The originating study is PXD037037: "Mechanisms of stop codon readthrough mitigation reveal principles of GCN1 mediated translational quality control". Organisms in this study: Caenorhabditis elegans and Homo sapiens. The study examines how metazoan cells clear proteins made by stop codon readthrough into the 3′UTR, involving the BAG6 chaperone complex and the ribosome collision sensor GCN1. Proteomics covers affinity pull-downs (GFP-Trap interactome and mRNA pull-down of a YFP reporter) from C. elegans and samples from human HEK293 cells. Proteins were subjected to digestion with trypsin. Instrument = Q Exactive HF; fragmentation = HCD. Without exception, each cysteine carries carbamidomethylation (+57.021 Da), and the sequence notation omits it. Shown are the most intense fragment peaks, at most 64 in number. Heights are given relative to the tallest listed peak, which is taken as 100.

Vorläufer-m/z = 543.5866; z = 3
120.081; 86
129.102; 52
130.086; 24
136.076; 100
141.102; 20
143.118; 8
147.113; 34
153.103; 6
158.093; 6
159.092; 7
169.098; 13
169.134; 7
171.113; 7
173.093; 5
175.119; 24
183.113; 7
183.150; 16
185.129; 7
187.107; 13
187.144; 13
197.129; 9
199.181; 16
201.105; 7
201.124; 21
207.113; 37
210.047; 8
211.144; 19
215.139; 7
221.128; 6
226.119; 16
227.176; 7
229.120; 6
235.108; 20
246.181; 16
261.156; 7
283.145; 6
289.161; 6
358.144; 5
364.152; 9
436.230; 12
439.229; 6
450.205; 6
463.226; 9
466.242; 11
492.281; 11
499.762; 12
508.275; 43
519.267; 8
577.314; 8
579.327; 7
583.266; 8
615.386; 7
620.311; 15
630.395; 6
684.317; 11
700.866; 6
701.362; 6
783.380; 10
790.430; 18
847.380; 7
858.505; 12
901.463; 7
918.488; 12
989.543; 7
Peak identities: imm. F (120.081), imm. Y (136.076), y1-NH3+ (158.093), y1+ (175.119), a2+ (207.113), b2+ (235.108), y2+ (289.161), b3+ (364.152), y3+ (436.230), b4+ (463.226), y4-CH4SO+ (519.267), y4+ (583.266), y5+ (684.317), y6-CH4SO+ (783.380), y6+ (847.380)
Matches: {"AYEVATFYTM(+15.99)FNR": "confident, 99%"}
Mods: oxidation on M10
Chemical formula: C75H105N17O22S
Calculated monoisotopic mass: 1627.7341 Da
Share of listed intensity explained: 37%
Taxon: Caenorhabditis elegans
Stretches of unproven order: A1-Y2, A5-F7